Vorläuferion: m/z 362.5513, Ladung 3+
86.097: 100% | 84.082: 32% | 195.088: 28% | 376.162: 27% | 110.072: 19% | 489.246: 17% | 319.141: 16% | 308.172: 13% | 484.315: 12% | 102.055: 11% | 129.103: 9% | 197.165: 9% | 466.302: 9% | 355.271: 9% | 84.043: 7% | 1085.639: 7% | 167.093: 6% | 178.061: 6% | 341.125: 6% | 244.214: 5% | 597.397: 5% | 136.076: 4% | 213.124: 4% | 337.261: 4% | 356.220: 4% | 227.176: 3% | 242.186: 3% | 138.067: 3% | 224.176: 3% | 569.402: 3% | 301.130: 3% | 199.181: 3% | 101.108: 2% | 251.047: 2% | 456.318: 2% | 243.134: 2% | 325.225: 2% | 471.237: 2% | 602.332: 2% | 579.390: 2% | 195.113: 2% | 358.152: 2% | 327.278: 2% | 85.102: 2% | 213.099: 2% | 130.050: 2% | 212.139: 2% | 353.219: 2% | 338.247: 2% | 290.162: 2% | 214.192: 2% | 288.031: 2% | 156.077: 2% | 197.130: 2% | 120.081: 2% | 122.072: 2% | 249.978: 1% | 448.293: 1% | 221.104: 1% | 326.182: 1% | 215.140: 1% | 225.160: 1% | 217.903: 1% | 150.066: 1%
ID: KLLELLGHY, 99%
Mods: none | Theoretical neutral mass: 1084.6281 Da | Error: +3.7 ppm | Cleavages seen: 6 of 8 | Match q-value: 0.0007 | Protein: Probable ATP-dependent RNA helicase DDX46 (DDX46, Q7L014) | Species: Homo sapiens | Observed mass: 1084.632 Da
Ion assignments: 319.141 y2, 376.162 y3, 489.246 y4, 602.332 y5, 242.186 b2, 355.271 b3, 484.315 b4, 597.397 b5, 301.130 y2-H2O, 358.152 y3-H2O, 471.237 y4-H2O, 224.176 b2-H2O, 225.160 b2-NH3, 337.261 b3-H2O, 338.247 b3-NH3, 466.302 b4-H2O, 579.390 b5-H2O, 101.108 a1, 214.192 a2, 327.278 a3, 456.318 a4, 569.402 a5, 1085.639 prec, 167.093 internal GH-CO, 195.088 internal GH, 199.181 internal LL-CO, 215.140 internal LE-CO, 227.176 internal LL, 243.134 internal LE, 308.172 internal LGH, 356.220 internal LLE, 84.082 imm K-NH3, 86.097 imm L/I, 102.055 imm E, 110.072 imm H, 136.076 imm Y

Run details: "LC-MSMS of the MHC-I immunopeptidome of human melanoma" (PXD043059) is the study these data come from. The sample derives from Homo sapiens. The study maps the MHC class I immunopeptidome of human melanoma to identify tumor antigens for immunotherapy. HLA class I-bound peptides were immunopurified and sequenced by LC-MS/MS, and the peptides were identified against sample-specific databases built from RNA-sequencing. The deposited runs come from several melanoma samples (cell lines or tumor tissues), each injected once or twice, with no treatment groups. Sample details: extract: MHC class I immunoprecipitated peptides. No protease was added before measurement. Measured on orbitrap.